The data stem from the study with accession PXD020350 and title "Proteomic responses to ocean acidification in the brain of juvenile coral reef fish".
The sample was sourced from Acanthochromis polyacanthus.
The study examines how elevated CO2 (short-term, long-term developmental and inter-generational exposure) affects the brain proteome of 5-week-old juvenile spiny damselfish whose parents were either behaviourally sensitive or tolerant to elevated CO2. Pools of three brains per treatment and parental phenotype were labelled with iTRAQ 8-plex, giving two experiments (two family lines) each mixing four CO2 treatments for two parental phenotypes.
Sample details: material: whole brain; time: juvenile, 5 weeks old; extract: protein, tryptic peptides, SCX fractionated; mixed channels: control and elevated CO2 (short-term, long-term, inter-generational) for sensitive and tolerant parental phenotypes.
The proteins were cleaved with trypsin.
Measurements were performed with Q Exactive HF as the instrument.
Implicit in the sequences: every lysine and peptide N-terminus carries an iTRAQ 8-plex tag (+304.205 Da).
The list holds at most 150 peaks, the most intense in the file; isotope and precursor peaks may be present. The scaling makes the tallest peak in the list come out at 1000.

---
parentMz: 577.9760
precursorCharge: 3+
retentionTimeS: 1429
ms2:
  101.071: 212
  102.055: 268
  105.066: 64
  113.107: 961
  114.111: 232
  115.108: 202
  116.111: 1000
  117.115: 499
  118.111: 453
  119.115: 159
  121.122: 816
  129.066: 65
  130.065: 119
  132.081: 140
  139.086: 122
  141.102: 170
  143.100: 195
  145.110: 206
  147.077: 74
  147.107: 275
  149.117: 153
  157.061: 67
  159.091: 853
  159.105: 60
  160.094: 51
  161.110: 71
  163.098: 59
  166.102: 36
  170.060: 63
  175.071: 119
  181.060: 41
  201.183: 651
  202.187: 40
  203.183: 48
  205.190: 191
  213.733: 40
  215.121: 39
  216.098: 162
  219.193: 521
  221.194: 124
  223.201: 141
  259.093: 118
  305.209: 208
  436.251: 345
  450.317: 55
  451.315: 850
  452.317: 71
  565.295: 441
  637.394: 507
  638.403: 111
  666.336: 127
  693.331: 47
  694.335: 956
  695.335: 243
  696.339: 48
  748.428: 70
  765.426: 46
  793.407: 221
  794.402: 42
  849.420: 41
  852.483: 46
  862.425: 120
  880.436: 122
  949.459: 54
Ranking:
1. MEEVSSQWK, probability 99%
Formula: C62[13C]14H122N18[15N]2O23S; Error: -3.5 ppm; Share of listed intensity explained: 74%; Cleavages seen: 7 of 8; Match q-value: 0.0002; Precursor neutral mass: 1730.906 Da; Order taken from the database: S6-Q7
Assigned peaks: 116.11 -> reporter ion, 113.11 -> reporter ion, 694.34 -> b3+, 159.09 -> imm W, 451.32 -> y1+, 121.12 -> reporter ion, 637.39 -> y2+, 117.12 -> reporter ion, 118.11 -> reporter ion, 565.30 -> b2+, 436.25 -> b1+, 102.06 -> imm E, 695.34 -> b3+ isotope, 114.11 -> reporter ion, 793.41 -> b4+, 101.07 -> imm Q, 305.21 -> tag ion, 115.11 -> reporter ion, 216.10 -> internal SQ, 119.12 -> reporter ion, 666.34 -> a3+, 880.44 -> b5+, 862.43 -> b5-H2O+, 175.07 -> internal SS, 259.09 -> internal EE, 638.40 -> y2+ isotope, 147.08 -> internal SS-CO, 452.32 -> y1+ isotope, 748.43 -> y3-NH3+, 157.06 -> internal SS-H2O, 949.46 -> b6-H2O+, 160.09 -> imm W isotope, 696.34 -> b3+ 2nd isotope, 852.48 -> y4+